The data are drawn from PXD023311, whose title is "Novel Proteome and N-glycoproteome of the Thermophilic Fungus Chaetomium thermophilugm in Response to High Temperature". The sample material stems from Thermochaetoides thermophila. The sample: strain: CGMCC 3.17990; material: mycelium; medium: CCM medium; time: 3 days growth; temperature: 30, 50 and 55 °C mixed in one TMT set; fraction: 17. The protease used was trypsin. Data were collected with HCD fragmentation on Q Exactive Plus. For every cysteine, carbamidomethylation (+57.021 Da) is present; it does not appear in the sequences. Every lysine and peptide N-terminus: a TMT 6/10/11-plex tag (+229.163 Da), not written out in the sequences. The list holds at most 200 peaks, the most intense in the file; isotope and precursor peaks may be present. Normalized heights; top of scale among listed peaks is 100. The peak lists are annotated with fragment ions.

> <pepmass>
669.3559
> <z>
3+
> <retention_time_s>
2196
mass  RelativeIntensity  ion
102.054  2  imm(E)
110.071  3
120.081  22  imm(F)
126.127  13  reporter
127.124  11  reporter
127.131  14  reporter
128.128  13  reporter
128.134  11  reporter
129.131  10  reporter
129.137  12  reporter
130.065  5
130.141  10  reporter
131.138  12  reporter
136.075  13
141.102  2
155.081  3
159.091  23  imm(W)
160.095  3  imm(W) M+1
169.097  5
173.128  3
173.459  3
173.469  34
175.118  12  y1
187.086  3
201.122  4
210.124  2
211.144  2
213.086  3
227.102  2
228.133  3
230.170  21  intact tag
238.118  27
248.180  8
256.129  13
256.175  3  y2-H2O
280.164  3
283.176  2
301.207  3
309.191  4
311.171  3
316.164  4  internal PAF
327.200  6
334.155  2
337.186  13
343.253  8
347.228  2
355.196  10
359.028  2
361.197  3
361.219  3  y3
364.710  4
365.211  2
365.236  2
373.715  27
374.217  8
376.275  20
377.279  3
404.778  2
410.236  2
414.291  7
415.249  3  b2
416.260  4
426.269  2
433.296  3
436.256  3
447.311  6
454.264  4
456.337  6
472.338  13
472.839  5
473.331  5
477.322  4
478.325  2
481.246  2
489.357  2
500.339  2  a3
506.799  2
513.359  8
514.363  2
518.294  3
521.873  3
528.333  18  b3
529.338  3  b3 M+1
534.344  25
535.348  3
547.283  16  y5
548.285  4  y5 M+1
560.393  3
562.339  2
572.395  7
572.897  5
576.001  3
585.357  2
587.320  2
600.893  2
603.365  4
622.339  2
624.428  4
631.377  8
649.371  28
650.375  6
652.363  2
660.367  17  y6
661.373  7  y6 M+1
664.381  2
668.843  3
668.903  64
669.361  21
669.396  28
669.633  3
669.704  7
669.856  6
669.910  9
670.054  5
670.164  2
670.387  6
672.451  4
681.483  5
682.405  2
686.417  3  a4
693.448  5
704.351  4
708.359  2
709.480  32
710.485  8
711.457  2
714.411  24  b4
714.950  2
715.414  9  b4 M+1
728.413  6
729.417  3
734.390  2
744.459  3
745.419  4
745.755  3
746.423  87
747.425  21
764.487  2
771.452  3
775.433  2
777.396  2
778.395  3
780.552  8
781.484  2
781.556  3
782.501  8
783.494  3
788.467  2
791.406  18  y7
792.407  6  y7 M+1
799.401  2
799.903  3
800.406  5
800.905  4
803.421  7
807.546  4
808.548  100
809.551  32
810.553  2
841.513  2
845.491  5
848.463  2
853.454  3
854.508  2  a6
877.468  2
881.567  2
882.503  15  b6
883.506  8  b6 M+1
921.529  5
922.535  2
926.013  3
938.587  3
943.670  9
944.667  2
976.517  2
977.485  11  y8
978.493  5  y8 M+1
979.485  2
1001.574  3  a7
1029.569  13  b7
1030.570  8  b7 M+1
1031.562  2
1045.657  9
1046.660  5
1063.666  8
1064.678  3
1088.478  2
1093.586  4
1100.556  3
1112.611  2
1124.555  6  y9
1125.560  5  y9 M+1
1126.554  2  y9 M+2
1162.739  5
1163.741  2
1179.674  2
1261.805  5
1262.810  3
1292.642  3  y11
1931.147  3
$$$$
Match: QGLWPAFWMLGESVR
Match confidence: 99%
Calculated monoisotopic mass: 2005.0447 Da | Mass error: +0.6 ppm | Explained intensity: 27% | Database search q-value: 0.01 | Measured neutral mass: 2005.046 Da